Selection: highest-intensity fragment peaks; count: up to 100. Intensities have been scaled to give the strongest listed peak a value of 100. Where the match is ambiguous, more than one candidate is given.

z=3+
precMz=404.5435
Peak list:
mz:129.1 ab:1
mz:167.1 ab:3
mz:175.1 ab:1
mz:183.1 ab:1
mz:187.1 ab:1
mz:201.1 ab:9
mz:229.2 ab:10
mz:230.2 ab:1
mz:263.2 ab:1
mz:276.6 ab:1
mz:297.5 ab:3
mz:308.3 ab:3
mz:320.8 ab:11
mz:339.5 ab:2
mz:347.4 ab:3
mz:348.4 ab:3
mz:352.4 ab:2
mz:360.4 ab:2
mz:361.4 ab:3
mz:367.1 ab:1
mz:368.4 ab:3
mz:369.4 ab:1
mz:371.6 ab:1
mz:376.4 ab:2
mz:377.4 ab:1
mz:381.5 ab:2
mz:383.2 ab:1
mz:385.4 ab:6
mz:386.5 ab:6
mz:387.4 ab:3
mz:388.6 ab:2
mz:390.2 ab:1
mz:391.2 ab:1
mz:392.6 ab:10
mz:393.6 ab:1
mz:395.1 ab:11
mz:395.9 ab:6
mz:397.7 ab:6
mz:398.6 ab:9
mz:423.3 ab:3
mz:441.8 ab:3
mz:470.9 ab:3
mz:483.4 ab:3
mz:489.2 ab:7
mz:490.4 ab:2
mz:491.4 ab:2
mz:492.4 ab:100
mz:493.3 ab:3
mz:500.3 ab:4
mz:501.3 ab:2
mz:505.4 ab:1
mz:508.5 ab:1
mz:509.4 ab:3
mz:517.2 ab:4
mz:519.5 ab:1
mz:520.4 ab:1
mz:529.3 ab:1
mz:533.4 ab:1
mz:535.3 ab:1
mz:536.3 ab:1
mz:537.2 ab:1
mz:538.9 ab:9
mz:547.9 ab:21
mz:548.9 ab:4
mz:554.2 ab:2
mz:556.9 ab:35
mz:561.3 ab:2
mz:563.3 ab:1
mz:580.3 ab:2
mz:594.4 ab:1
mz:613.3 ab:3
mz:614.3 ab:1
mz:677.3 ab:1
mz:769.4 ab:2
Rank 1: VETLEDKYSK
Confidence: 99%
Modifications: none
Monoisotopic mass: 1210.6081 Da
Share of listed intensity explained: 55%
Backbone bonds with an ion: 5 of 9
Residues the ladder does not order: D6-K10
Matched peaks:
320.8 → y5²⁺
385.4 → y6²⁺
441.8 → y7²⁺
492.4 → y8²⁺
556.9 → y9²⁺
229.2 → b2
547.9 → y9-H2O²⁺
201.1 → a2
398.6 → prec-H2O³⁺

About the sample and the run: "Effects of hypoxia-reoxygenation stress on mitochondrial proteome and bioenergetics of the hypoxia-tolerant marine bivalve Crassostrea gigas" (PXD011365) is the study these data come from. Organism: Magallana gigas. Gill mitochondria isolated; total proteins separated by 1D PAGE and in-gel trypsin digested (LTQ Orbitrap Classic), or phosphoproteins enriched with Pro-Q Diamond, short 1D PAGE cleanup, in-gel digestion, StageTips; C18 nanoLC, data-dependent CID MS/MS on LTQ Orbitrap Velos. Experimental condition: material: gill mitochondria; extract: phosphoprotein-enriched mitochondrial proteins. Protease for the digest: trypsin. Fragment m/z values are accurate only to about 0.5.